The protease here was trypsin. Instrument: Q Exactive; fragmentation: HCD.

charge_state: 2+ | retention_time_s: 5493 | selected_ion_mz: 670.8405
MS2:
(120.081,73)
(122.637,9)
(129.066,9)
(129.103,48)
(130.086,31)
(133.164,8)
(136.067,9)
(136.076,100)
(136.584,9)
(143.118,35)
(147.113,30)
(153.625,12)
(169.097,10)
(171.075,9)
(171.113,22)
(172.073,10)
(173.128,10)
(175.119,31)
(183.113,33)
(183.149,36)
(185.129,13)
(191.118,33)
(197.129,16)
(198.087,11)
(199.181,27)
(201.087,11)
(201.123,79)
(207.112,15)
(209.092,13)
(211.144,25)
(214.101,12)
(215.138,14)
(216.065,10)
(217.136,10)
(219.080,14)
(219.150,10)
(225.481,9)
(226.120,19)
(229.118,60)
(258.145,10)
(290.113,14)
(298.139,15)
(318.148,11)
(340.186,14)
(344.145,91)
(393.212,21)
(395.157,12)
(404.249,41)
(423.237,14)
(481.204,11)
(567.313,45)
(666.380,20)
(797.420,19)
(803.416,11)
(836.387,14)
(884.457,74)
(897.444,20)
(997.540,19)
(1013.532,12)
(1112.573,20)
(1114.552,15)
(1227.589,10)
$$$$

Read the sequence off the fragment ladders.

For the precursor at m/z 670.8405 in charge state 2+, the neutral mass is 1339.666 Da.

We read the y series from the C-terminus, starting from water plus a proton (19.018):
y1 147.113: +128.095 = K
y(n) 404.249: +257.136 = a gap that could be A + W, or E + K, or R + T
y(n) 567.313: +163.064 = Y
y(n) 666.380: +99.067 = V
y(n) 797.420: +131.040 = M
y(n) 884.457: +87.037 = S
y(n) 997.540: +113.083 = L/I
y(n) 1112.573: +115.033 = D
y(n) 1227.589: +115.016 = D
Gap from the last y ion to MH+: 113.08 = L/I

In the b series, reading runs from the N-terminus and begins at a proton (1.007):
b2 229.118: +228.111 = a gap that could be D + L/I, or E + V, or M + P
b3 344.145: +115.027 = D

That gives LDDLSMVY<257.136>K; these steps do not settle the rest. L is written for L/I.

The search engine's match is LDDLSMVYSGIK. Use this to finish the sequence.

Gap 257.136 -> SGI (257.138)
The whole peptide comes to 1339.669 Da, against 1339.666 measured.

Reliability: 99%
Ions assigned:
147.113  y1
404.249  y4
567.313  y5
666.380  y6
797.420  y7
884.457  y8
997.540  y9
1112.573  y10
1227.589  y11
229.118  b2
344.145  b3
129.103  y1-18
130.086  y1-17
201.123  a2
143.118  internal GI-28
171.113  internal GI
219.080  internal SM
258.145  internal SGI
318.148  internal SMV
136.076  Imm-Y